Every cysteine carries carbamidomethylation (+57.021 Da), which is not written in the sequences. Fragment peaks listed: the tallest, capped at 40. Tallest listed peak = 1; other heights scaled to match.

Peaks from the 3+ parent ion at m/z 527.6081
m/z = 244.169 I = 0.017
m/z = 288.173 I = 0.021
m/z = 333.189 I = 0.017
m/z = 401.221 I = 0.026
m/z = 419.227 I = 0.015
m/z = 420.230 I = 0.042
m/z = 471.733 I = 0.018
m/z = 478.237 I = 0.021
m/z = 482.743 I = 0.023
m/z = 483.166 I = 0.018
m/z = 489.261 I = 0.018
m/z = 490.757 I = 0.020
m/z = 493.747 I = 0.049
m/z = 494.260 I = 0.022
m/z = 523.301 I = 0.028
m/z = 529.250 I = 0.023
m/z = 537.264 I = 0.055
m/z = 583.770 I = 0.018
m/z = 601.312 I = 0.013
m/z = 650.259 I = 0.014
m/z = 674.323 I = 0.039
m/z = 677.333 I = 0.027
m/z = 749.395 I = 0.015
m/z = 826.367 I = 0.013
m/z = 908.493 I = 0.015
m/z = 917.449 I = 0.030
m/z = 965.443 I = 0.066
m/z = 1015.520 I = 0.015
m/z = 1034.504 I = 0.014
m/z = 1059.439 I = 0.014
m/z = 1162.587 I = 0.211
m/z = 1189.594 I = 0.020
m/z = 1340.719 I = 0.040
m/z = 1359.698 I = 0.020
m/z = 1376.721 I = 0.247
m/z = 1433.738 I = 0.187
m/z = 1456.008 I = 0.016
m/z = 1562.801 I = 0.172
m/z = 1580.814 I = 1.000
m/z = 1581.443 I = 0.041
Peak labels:
333.189,b5^2
401.221,b3-H2O
419.227,b3
537.264,y4
674.323,y5
1015.520,y8
1162.587,y9
1359.698,y10-NH3
1376.721,y10
1433.738,y11
1580.814,parent
Candidate: FGK[+86.0368]FVEIHFNEK, fairly confident
Elemental formula: C76H109N17O20 | Calculated monoisotopic mass: 1579.8035 Da | Error: -0.6 ppm | Bond coverage: 7 of 11 | Source protein: Unconventional myosin-VI (Myo6, Q64331) | Position in protein: 206-217 | Measured neutral mass: 1579.802 Da

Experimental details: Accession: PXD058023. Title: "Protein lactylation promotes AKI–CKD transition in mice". The origin of the sample is Mus musculus. Sample details: material: kidney. Peptides were produced with trypsin as the protease. The mass spectrometer was timsTOF Pro. Peaks come from MaxQuant's processed lists, in which most multiply charged fragments are given as 1+.